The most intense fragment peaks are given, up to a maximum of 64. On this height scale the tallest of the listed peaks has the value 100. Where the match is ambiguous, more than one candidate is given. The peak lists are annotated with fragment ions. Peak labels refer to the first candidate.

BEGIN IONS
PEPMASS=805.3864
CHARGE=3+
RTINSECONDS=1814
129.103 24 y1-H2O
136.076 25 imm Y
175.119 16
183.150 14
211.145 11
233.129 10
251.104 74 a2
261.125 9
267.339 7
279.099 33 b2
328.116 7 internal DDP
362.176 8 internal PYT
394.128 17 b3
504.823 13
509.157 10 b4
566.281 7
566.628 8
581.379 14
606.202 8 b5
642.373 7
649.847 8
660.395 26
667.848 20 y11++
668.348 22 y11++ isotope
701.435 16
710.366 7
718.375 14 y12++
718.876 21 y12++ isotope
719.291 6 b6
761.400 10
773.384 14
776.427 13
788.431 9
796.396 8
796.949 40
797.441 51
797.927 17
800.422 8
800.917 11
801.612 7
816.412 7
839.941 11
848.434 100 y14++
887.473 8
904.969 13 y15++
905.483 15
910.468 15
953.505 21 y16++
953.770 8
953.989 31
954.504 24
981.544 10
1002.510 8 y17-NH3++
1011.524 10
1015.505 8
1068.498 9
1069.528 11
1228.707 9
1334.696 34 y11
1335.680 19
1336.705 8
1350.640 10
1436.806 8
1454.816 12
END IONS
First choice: DYDDPLPYTPAWQERYTGVK [0.90]
Monoisotopic mass: 2413.1226 Da
Error: +6.1 ppm
Matched intensity: 44%
Backbone bonds with an ion: 7 of 19
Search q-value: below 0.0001
Protein match: nitrate reductase (quinone) (DEACI_1355, A0A8S0WF62)
Location: 485-504
Measured neutral mass: 2413.137 Da
Residues the ladder does not order: D1-Y2, P7-Y8, P10-K20

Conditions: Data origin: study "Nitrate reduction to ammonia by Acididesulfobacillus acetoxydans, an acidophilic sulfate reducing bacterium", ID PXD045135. The sample derives from Acididesulfobacillus acetoxydans. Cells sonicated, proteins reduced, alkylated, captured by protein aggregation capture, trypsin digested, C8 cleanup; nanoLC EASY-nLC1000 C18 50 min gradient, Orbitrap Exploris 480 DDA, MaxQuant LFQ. Sample details: strain: DSM 29876; material: cells; medium: anoxic basal medium with glycerol and yeast extract; time: mid-exponential phase; treatment: nitrate as electron acceptor (20 mM nitrate). Proteins were digested with trypsin. The peptide ions were fragmented by HCD; the mass spectrometer was Orbitrap Exploris 480.